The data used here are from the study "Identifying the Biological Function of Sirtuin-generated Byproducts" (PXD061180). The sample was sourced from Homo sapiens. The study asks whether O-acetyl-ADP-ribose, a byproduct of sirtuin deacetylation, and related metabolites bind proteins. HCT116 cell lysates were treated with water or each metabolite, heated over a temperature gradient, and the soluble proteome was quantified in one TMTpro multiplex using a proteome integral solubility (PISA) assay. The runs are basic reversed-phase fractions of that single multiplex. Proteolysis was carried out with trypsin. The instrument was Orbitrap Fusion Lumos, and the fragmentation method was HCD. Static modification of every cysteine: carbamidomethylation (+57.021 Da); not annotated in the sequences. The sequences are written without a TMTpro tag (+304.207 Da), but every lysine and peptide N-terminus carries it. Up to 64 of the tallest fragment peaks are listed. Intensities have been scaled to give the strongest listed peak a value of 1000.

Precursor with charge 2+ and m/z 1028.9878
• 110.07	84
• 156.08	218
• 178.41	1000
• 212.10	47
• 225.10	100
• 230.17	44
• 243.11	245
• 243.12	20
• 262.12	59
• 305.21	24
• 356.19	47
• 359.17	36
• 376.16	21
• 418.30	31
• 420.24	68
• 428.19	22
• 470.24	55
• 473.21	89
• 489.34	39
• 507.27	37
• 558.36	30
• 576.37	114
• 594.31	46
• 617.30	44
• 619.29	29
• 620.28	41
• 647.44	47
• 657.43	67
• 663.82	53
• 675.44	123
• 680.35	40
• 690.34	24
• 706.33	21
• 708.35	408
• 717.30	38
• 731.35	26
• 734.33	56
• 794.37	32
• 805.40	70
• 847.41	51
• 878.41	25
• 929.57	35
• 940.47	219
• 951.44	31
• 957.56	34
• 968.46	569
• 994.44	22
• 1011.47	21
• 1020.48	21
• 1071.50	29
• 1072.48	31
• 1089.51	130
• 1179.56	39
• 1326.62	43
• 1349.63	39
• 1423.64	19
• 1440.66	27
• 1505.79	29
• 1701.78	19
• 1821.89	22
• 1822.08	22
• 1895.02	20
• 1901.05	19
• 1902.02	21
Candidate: DSSNPYPNFNFNISH
P(correct): 0.99
Other contenders: none
Monoisotopic mass: 2055.9611 Da; Precursor error: -0.0 ppm; Intensity explained: 61%; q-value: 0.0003; Protein: L-aminoadipate-semialdehyde dehydrogenase-phosphopantetheinyl transferase (AASDHPPT, Q9NRN7); Taxon: Homo sapiens; Observed mass: 2055.961 Da; Specificity: one end was not made by the enzyme; Residues the ladder does not order: P7-N8
Peak identities:
• 110.07	84 (immonium H)
• 156.08	218 (y1)
• 178.41	1000 (unknown)
• 212.10	47 (internal NP)
• 225.10	100 (y2-H2O)
• 230.17	44 (unknown)
• 243.11	245 (y2)
• 243.12	20 (unknown)
• 262.12	59 (internal NF)
• 305.21	24 (cleaved tag)
• 356.19	47 (y3)
• 359.17	36 (internal PNF)
• 376.16	21 (internal NFN)
• 418.30	31 (unknown)
• 420.24	68 (b1)
• 428.19	22 (unknown)
• 470.24	55 (y4)
• 473.21	89 (internal PNFN)
• 489.34	39 (unknown)
• 507.27	37 (b2)
• 558.36	30 (unknown)
• 576.37	114 (unknown)
• 594.31	46 (b3)
• 617.30	44 (y5)
• 619.29	29 (internal PYPNF)
• 620.28	41 (internal PNFNF)
• 647.44	47 (unknown)
• 657.43	67 (unknown)
• 663.82	53 (unknown)
• 675.44	123 (unknown)
• 680.35	40 (a4)
• 690.34	24 (b4-H2O)
• 706.33	21 (unknown)
• 708.35	408 (b4)
• 717.30	38 (unknown)
• 731.35	26 (y6)
• 734.33	56 (internal PNFNFN)
• 794.37	32 (unknown)
• 805.40	70 (b5)
• 847.41	51 (unknown)
• 878.41	25 (y7)
• 929.57	35 (unknown)
• 940.47	219 (a6)
• 951.44	31 (b6-NH3)
• 957.56	34 (unknown)
• 968.46	569 (b6)
• 994.44	22 (unknown)
• 1011.47	21 (unknown)
• 1020.48	21 (parent-NH3++)
• 1071.50	29 (y9-H2O)
• 1072.48	31 (y9-NH3)
• 1089.51	130 (y9)
• 1179.56	39 (b8)
• 1326.62	43 (b9)
• 1349.63	39 (y11)
• 1423.64	19 (b10-NH3)
• 1440.66	27 (b10)
• 1505.79	29 (unknown)
• 1701.78	19 (b12)
• 1821.89	22 (unknown)
• 1822.08	22 (unknown)
• 1895.02	20 (unknown)
• 1901.05	19 (unknown)
• 1902.02	21 (unknown)